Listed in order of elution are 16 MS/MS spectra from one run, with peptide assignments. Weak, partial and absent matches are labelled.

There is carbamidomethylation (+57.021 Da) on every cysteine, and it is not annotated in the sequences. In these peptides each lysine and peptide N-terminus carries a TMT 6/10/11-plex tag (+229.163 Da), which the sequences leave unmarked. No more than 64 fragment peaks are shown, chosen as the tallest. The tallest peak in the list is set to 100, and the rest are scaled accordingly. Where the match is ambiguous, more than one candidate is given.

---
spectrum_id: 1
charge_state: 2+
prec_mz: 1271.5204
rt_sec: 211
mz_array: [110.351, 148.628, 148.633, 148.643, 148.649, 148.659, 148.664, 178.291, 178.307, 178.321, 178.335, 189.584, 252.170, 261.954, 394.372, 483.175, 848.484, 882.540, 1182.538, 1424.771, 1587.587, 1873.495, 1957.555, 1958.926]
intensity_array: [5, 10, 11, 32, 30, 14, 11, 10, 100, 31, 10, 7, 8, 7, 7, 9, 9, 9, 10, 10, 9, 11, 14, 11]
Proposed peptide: no peptide assigned

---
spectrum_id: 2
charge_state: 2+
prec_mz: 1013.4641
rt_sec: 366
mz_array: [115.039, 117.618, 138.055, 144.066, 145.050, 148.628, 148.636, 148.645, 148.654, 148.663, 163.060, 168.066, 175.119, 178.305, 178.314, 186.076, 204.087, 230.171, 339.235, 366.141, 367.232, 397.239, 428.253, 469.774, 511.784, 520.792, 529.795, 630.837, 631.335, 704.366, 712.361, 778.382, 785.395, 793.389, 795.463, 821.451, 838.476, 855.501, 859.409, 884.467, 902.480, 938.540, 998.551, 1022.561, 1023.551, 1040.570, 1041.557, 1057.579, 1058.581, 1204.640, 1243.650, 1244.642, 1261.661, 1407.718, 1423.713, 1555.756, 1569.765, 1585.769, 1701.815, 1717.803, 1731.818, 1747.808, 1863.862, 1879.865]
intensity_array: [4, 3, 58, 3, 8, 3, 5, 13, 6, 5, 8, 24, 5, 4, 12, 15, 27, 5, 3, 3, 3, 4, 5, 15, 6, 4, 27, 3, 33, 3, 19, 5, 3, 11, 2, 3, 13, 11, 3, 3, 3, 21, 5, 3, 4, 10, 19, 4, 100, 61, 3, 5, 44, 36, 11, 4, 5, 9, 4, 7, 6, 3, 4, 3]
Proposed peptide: none found

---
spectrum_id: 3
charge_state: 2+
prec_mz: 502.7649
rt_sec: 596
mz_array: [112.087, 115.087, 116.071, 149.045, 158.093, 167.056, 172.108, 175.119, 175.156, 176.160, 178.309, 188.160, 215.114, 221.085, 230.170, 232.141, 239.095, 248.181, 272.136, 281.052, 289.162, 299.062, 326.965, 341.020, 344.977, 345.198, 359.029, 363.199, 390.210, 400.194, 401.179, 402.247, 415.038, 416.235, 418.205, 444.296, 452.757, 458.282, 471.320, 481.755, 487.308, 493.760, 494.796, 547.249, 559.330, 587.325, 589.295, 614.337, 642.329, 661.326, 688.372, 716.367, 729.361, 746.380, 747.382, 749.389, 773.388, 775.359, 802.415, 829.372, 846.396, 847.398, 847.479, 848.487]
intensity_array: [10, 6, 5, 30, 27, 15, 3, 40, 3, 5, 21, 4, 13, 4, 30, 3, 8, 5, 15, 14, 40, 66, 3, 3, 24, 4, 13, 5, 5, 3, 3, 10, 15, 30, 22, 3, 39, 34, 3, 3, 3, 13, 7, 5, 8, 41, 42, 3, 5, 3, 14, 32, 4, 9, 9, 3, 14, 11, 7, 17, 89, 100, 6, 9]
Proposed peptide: no peptide assigned

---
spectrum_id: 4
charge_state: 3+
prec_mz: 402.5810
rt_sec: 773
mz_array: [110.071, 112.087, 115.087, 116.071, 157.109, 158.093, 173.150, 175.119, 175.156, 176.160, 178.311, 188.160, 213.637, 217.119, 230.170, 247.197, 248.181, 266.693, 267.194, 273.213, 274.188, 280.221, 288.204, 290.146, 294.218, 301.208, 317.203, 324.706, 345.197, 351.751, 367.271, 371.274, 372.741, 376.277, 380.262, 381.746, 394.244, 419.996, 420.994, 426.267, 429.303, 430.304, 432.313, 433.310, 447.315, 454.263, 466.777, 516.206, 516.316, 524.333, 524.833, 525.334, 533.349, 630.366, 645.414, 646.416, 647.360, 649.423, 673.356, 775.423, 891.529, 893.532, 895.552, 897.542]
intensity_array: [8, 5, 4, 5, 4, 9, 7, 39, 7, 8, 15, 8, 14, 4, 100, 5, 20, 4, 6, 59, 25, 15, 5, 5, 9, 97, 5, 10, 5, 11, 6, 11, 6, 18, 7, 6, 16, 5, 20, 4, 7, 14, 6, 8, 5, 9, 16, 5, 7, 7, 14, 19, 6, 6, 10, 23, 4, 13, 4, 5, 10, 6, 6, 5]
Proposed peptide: no reliable match

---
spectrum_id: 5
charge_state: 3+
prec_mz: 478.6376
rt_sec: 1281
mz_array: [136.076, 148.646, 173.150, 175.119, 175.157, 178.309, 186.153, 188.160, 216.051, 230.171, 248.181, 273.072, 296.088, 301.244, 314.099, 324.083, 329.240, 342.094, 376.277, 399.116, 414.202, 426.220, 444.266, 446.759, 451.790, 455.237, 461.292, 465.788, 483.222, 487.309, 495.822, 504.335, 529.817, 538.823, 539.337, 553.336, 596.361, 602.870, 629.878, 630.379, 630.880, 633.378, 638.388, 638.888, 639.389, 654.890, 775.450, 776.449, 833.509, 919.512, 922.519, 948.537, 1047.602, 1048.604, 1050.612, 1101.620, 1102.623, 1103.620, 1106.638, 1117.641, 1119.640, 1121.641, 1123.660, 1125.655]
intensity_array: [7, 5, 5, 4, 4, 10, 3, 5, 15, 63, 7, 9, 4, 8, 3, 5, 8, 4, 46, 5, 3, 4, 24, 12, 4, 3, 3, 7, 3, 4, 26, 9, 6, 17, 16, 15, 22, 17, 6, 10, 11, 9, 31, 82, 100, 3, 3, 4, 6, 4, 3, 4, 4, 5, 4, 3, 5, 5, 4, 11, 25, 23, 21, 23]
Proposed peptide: VDEKAGK (about even)
Peak identities: 376.277 [y1]; 504.335 [y3]; 495.822 [y5²⁺]; 553.336 [y6²⁺]; 329.240 [b1]; 444.266 [b2]; 465.788 [b4²⁺]; 529.817 [b6²⁺]; 487.309 [y3-NH3]; 301.244 [a1]; 230.171 [cleaved tag]

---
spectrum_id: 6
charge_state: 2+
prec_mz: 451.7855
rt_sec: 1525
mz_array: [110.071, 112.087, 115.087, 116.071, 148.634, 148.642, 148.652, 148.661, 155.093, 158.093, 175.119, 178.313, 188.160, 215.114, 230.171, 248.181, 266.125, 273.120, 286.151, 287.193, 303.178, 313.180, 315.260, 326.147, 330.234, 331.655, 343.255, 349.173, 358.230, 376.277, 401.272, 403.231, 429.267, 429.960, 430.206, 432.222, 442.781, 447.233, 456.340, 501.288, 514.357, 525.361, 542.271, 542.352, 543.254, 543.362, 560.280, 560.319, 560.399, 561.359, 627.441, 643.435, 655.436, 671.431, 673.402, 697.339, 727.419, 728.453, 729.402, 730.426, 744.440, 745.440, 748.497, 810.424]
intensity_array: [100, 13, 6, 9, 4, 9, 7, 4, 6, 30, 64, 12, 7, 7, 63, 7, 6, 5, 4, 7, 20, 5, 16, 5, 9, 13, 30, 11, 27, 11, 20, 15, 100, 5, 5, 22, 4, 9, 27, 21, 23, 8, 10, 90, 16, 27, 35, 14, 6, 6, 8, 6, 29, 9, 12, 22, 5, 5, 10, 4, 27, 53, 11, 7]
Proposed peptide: LISAGGR (more likely than not)
Peak identities: 175.119 [y1]; 447.233 [y5]; 560.319 [y6]; 343.255 [b1]; 456.340 [b2]; 671.431 [b5]; 728.453 [b6]; 158.093 [y1-NH3]; 215.114 [y2-NH3]; 430.206 [y5-NH3]; 525.361 [b3-H2O]; 315.260 [a1]; 643.435 [a5]; 442.781 [precursor-H2O²⁺]; 273.120 [SAGG internal]; 112.087 [imm(R-NH3)]; 230.171 [cleaved tag]
Probably mixed in: GAALLHQEGAR, 3+, precursor 451.26. Ions: 303.178 [y3]; 358.230 [b2]; 429.267 [b3]; 432.222 [y4]; 542.352 [b4]; 560.280 [y5]; 655.436 [b5]; 697.339 [y6]; 810.424 [y7]

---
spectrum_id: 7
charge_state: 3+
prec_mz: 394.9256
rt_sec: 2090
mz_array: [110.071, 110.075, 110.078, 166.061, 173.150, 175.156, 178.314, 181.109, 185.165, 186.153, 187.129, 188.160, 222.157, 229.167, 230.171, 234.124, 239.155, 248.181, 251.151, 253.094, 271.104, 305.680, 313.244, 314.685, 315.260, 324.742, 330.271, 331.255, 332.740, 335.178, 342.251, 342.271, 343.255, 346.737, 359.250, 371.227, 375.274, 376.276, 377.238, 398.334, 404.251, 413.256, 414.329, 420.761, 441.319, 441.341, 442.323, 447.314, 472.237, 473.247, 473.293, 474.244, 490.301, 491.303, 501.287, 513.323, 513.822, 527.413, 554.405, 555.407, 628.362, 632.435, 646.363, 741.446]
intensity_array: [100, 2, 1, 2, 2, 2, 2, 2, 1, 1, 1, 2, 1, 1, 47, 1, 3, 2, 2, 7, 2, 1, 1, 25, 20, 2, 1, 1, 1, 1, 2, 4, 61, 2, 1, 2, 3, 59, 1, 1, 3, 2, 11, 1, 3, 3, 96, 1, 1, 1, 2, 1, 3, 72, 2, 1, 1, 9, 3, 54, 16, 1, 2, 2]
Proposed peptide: unidentified

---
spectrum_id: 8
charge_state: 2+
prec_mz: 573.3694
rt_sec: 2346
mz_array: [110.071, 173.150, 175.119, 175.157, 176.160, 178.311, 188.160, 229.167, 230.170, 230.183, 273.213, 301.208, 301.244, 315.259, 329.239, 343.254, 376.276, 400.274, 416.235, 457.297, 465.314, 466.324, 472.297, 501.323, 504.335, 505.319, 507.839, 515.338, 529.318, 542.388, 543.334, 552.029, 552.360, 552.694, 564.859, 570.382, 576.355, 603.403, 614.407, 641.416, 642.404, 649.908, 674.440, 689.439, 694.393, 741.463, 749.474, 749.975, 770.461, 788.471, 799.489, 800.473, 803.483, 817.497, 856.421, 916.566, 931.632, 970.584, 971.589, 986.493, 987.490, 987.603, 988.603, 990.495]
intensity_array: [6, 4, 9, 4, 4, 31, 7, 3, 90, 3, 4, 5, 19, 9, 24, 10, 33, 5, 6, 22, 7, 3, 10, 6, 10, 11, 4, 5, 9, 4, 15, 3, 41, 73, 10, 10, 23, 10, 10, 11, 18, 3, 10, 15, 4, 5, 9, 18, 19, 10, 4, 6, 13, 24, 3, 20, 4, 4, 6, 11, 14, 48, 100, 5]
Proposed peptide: unassigned

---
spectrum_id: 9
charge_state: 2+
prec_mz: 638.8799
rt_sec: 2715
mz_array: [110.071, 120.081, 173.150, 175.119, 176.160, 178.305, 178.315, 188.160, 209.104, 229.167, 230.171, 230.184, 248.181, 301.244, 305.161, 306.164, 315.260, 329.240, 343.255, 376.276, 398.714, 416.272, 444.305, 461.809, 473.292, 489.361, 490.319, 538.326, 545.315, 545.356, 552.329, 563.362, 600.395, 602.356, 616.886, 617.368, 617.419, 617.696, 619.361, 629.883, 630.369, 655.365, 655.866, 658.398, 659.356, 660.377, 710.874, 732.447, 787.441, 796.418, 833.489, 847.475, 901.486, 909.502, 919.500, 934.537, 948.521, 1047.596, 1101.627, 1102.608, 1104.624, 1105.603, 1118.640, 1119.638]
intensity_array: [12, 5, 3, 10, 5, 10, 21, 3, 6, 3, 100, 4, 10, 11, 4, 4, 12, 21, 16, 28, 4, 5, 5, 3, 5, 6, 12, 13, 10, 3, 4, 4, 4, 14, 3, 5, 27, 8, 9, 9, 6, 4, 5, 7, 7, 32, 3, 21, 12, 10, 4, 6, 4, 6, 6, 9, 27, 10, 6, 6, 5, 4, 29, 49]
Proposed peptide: VSELENK (highly likely)
Peak identities: 376.276 [y1]; 490.319 [y2]; 619.361 [y3]; 732.447 [y4]; 948.521 [y6]; 329.240 [b1]; 416.272 [b2]; 545.315 [b3]; 658.398 [b4]; 787.441 [b5]; 901.486 [b6]; 473.292 [y2-NH3]; 301.244 [a1]; 630.369 [precursor-NH3²⁺]; 230.171 [cleaved tag]

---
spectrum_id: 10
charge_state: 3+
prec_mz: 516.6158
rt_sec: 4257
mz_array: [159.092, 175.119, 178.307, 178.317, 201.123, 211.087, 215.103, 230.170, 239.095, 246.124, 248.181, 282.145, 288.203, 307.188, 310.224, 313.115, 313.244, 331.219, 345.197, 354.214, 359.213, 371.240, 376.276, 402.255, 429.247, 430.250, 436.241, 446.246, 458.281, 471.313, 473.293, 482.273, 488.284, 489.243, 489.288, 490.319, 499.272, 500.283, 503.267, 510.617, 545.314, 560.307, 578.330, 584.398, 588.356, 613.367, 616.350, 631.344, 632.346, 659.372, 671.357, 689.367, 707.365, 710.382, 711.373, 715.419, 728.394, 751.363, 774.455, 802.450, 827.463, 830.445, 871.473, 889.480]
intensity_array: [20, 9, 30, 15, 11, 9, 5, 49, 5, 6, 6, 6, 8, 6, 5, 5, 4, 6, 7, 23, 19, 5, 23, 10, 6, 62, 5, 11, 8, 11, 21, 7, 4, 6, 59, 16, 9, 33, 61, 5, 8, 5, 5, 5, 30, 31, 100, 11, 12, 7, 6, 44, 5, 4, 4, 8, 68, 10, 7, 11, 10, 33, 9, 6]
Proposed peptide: no reliable match

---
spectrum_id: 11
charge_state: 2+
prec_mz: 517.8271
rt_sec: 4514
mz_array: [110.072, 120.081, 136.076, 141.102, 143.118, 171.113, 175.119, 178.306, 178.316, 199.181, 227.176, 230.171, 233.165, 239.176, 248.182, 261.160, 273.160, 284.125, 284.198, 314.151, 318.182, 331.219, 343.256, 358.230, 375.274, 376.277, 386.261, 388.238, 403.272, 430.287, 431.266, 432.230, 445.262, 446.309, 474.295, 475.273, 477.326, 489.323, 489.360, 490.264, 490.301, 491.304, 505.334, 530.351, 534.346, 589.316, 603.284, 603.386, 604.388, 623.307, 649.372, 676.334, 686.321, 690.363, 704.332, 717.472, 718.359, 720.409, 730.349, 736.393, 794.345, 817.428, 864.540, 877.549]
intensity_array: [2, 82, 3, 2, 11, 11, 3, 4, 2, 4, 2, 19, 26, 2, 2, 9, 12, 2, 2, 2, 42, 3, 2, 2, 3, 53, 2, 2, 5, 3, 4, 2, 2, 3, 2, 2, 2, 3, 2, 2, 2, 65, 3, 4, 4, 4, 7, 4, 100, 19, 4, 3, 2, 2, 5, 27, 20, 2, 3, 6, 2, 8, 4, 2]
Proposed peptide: not identified

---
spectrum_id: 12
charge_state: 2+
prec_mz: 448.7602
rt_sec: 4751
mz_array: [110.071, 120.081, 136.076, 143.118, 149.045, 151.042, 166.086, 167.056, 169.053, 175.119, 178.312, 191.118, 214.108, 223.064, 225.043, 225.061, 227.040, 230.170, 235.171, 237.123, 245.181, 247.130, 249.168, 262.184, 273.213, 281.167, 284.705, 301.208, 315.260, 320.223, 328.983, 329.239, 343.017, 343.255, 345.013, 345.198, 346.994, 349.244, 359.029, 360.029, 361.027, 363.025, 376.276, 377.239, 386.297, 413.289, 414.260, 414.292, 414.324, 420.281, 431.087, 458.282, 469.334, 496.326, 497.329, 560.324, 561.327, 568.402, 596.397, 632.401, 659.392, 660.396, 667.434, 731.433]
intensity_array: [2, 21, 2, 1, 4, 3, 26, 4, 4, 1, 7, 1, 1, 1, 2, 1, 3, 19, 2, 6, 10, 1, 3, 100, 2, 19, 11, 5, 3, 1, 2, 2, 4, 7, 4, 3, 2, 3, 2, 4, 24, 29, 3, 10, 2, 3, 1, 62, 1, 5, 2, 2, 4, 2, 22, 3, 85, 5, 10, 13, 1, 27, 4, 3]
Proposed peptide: none found

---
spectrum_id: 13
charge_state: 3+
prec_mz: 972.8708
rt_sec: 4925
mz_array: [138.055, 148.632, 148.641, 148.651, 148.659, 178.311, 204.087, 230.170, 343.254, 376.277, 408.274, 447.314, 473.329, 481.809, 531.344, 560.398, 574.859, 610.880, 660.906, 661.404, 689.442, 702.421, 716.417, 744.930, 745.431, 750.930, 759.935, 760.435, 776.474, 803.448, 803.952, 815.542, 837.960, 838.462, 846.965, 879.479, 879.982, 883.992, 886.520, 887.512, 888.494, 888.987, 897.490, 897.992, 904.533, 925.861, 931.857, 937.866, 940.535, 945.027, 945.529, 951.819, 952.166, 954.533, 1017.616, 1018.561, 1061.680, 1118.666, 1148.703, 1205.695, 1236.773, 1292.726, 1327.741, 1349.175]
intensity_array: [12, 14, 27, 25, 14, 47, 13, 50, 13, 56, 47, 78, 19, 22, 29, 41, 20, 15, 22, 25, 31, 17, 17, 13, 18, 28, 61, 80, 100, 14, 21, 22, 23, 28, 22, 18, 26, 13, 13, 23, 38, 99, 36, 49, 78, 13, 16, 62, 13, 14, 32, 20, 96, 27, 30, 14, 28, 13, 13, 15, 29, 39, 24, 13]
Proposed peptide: LKDFVSAMESSSTIQSEIEK (about even)
Peak identities: 376.277 [y1]; 343.254 [b1]; 815.542 [b3]; 408.274 [b3²⁺]; 481.809 [b4²⁺]; 1061.680 [b5]; 531.344 [b5²⁺]; 1148.703 [b6]; 574.859 [b6²⁺]; 230.170 [cleaved tag]

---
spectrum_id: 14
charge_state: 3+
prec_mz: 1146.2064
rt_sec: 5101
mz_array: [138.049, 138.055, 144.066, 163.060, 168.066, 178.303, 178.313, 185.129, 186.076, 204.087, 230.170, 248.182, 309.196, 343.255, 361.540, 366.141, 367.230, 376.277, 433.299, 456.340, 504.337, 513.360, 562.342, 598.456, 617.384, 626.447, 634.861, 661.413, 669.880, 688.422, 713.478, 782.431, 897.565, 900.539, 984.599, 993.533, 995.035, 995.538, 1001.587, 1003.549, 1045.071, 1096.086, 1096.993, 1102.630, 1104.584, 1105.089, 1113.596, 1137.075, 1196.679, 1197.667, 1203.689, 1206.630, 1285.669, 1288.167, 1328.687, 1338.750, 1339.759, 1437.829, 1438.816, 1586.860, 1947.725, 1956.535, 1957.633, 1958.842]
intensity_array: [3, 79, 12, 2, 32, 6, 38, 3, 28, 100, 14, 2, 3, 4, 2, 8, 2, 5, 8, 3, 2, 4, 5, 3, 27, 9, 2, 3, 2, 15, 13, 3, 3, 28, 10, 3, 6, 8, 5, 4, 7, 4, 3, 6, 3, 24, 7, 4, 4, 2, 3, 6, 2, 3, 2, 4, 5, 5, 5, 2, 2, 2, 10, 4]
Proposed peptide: no confident match

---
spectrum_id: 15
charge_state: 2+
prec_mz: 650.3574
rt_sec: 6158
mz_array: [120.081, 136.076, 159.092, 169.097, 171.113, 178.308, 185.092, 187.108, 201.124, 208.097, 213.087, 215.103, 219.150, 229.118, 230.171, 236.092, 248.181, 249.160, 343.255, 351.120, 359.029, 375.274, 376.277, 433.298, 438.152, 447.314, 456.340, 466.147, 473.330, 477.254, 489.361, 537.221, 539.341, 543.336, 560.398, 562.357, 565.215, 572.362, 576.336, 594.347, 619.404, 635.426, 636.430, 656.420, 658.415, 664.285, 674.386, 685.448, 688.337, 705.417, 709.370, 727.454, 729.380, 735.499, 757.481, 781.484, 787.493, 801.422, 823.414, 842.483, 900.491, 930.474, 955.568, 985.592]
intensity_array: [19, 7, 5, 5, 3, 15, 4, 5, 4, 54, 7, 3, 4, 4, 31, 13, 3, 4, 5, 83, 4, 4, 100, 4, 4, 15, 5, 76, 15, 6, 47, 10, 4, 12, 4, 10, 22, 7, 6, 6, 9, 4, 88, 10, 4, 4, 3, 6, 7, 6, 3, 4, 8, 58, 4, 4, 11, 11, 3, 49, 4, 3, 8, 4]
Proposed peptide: no reliable match

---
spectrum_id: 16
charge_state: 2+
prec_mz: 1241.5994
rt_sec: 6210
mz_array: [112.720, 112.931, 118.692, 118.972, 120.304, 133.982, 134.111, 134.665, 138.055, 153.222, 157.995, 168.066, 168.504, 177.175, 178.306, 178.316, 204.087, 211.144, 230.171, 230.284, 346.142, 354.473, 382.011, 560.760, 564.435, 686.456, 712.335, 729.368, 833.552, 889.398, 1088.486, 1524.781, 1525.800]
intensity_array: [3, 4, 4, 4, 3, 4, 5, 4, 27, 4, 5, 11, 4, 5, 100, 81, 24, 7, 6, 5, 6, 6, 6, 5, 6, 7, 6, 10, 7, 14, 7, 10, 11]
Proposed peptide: unidentified

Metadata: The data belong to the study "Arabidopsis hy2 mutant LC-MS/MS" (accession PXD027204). The sample was prepared from Arabidopsis thaliana. The study asks how the phytochromobilin synthase gene HY2 takes part in the salt stress response of Arabidopsis. Seedlings of wild type (Col-4) and the hy2 mutant were treated with 200 mM NaCl or water (mock) for 5 h. Proteins were compared by TMT6-labelled quantitative proteomics with peptide pre-fractionation. Seedlings lysed in urea/SDS buffer, FASP digestion, TMT6 labelling, offline pre-fractionation on Ultimate 3000, nano-LC-MS/MS on Orbitrap Fusion Lumos with EASY-nLC; Proteome Discoverer 2.1 and Scaffold Q+. The sample: strain: Col-4; material: seedlings; genotype: wild type; medium: half-strength Murashige and Skoog, 1% sucrose, agar; fraction: 5. Digestion protease: trypsin. Precursors were fragmented using HCD; instrument: Orbitrap Fusion Lumos.